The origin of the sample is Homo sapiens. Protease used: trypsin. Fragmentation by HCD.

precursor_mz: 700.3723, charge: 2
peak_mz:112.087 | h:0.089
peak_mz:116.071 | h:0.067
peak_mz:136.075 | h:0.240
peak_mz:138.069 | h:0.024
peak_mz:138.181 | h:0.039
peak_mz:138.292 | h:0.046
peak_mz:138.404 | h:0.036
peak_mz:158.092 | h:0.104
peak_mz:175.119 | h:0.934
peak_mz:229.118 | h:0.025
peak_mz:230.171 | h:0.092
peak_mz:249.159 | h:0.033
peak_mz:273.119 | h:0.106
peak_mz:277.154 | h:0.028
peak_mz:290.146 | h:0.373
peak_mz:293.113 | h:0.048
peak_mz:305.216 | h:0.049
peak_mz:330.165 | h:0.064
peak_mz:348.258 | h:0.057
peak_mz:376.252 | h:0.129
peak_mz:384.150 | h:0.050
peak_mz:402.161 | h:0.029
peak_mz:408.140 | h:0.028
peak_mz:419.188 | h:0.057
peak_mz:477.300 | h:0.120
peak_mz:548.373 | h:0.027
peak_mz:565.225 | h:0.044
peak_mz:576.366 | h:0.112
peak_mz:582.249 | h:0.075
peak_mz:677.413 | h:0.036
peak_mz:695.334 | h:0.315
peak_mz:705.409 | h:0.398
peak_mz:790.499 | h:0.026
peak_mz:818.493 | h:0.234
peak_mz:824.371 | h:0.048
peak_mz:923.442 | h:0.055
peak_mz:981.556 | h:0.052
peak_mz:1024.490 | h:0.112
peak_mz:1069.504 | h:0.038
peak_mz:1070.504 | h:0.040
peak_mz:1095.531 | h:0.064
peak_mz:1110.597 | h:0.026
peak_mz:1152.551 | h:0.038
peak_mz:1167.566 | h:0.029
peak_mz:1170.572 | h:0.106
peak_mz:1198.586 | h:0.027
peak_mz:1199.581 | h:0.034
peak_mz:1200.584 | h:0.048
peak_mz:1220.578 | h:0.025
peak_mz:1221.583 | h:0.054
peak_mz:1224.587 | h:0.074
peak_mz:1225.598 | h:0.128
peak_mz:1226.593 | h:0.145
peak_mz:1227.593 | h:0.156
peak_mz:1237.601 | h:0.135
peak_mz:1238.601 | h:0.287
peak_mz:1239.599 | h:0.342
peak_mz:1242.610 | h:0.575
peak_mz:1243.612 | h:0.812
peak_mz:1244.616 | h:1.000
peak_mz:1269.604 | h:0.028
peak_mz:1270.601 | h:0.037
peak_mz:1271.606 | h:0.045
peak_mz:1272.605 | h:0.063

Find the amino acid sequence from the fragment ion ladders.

The precursor ion (m/z 700.3723, charge 2+) has a neutral mass of 1398.730 Da.

In the y series, reading runs from the C-terminus and begins at water plus a proton (19.018):
y1 175.119: +156.101 = R
y2 290.146: +115.027 = D
y3 419.188: +129.042 = E
y4 582.249: +163.061 = Y
y5 695.334: +113.085 = L/I
y6 824.371: +129.037 = E
y7 923.442: +99.071 = V
y8 1024.490: +101.048 = T
Difference between MH+ and the last y ion: 375.25 = A with the terminal +304.21

The b series goes from the N-terminus, and its starting value is a proton (1.007):
b1 376.252: +375.245 = A with the terminal +304.21
b2 477.300: +101.048 = T
b3 576.366: +99.066 = V
b4 705.409: +129.043 = E
b5 818.493: +113.084 = L/I
b6 981.556: +163.063 = Y
b7 1110.597: +129.041 = E
Gap between the last b ion and the whole peptide (MH+, less water): 271.13 = perhaps D + R (order unknown)

The peptide in the match is (tmtpro)-ATVELYEDR, at 1398.732 Da by calculation. Telling L from I takes more than these masses.

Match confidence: firm
Assignments:
112.087: imm R-NH3
136.075: imm Y
158.092: y1-NH3
175.119: y1
229.118: int(VE)
249.159: int(LY-CO)
273.119: y2-NH3
277.154: int(LY)
290.146: y2
293.113: int(YE)
305.216: tag ion
330.165: int(TVE)
348.258: a1
376.252: b1
402.161: y3-NH3
408.140: int(YED)
419.188: y3
477.300: b2
548.373: a3
565.225: y4-NH3
576.366: b3
582.249: y4
677.413: a4
695.334: y5
705.409: b4
790.499: a5
818.493: b5
824.371: y6
923.442: y7
981.556: b6
1024.490: y8
1110.597: b7